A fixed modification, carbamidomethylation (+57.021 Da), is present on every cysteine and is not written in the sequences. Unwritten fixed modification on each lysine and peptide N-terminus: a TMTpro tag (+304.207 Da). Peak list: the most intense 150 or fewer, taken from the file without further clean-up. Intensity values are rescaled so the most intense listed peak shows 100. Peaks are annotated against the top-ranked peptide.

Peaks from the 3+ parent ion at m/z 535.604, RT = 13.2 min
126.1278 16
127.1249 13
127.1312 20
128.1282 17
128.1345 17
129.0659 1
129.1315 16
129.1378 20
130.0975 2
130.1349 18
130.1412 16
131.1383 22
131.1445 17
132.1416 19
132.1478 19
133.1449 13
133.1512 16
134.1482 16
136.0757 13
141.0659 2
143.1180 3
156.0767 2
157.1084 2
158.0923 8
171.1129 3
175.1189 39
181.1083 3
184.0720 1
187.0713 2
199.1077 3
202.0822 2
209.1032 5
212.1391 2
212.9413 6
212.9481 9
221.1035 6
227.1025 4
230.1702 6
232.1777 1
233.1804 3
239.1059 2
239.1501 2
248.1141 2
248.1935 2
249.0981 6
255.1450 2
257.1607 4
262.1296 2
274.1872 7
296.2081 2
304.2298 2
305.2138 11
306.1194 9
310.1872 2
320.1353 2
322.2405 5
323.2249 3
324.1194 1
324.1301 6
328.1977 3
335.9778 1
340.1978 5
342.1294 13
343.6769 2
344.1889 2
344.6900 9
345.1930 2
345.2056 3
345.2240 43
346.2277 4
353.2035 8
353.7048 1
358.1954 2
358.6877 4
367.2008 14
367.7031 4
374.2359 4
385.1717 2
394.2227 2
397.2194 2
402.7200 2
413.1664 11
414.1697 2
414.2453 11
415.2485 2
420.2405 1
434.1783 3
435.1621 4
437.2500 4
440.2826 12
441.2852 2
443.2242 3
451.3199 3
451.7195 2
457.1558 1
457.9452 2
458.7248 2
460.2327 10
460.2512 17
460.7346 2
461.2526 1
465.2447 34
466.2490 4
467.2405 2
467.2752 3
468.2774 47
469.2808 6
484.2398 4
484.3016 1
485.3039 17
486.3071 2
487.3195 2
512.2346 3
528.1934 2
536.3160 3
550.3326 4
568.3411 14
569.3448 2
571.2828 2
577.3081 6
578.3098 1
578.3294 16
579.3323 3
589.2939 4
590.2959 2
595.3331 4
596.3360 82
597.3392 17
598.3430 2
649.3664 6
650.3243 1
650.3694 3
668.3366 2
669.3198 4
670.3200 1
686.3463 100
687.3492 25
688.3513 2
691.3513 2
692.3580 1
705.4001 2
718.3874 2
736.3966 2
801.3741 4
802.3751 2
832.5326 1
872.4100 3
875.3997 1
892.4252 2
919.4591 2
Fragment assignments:
- y1 +R, 175.1189
- y2 +V, 274.1872
- y3 +A, 345.2240
- y4 +D, 460.2512
- y5 +E, 589.2939
- y6 +P, 686.3463
- y6++, 343.6769
- y7 +D, 801.3741
- y8 +A, 872.4100
- b1 +Y, 468.2774
- b2 +Q, 596.3360
- b3++ +H, 367.2008
- b4++ +A, 402.7200
- b5 +D, 919.4591
- b5++, 460.2327
- y1-H2O, 157.1084
- y1-NH3, 158.0923
- y2-NH3, 257.1607
- y3-NH3, 328.1977
- y4-NH3, 443.2242
- y5-H2O, 571.2828
- y6-H2O, 668.3366
- y6-NH3, 669.3198
- b2-H2O, 578.3294
- b3-H2O++, 358.1954
- b3-NH3++, 358.6877
- b5-NH3++, 451.7195
- a1, 440.2826
- a2, 568.3411
- a3, 705.4001
- int. AV-CO, 143.1180
- int. AV, 171.1129
- int. HA-CO, 181.1083
- int. AD, 187.0713
- int. PE-CO, 199.1077
- int. HA, 209.1032
- int. PE, 227.1025
- int. DPE-H2O, 324.1194
- int. HAD, 324.1301
- int. DPE, 342.1294
- int. ADPE, 413.1664
- int. DPED, 457.1558
- int. PEDAV, 512.2346
- immonium Y, 136.0757
- intact tag, 305.2138
- reporter ion, 126.1278
- reporter ion, 127.1249
- reporter ion, 127.1312
- reporter ion, 128.1282
- reporter ion, 128.1345
- reporter ion, 129.1315
- reporter ion, 129.1378
- reporter ion, 130.1349
- reporter ion, 130.1412
- reporter ion, 131.1383
- reporter ion, 131.1445
- reporter ion, 132.1416
- reporter ion, 132.1478
- reporter ion, 133.1449
- reporter ion, 133.1512
- reporter ion, 134.1482
- y3 isotope, 346.2277
- b3++ isotope, 367.7031
- int. ADPE isotope, 414.1697
- a1 isotope, 441.2852
- b5++ isotope, 460.7346
- y4 isotope, 461.2526
- b1 isotope, 469.2808
- a2 isotope, 569.3448
- b2-H2O isotope, 579.3323
- y5 isotope, 590.2959
- b2 isotope, 597.3392
- b2 2nd isotope, 598.3430
- y6-NH3 isotope, 670.3200
- y6 isotope, 687.3492
- y6 2nd isotope, 688.3513
- y7 isotope, 802.3751
Candidate: YQHADPEDAVR
Estimated confidence: near certain
Modifications: only the fixed ones
Formula: C63[13C]7H106N18[15N]2O23
Calculated monoisotopic mass: 1603.7915 Da
Explained intensity: 77%
Bond coverage: 10 of 10
Taxon: Rattus norvegicus
Residues whose order the peaks leave open: none

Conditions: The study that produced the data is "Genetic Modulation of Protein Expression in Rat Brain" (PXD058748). Source organism: Rattus norvegicus. Experimental condition: material: whole brain. Digested with trypsin. Data were collected with HCD fragmentation on Orbitrap Fusion.